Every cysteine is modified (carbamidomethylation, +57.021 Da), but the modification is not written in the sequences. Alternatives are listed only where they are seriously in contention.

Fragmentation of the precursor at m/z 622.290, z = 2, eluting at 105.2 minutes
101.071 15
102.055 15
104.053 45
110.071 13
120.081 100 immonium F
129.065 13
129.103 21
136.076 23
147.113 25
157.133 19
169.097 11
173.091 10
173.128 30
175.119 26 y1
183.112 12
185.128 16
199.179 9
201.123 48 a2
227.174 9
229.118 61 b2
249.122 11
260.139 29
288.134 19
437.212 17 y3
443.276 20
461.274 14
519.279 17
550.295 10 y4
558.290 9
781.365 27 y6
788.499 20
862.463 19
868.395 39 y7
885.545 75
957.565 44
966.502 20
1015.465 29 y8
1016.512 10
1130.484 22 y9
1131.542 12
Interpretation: LDFSCAIFDR
ID confidence: 99%
Other contenders: n/a
Chemical formula: C55H82N14O17S; Order not fixed by the main ion series: C5-A6, F8-D9

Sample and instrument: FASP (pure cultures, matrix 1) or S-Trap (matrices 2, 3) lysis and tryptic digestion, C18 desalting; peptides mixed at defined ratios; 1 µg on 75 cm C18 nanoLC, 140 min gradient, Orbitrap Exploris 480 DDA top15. The sample was digested using trypsin. Precursors were fragmented using HCD; instrument: Orbitrap Exploris 480.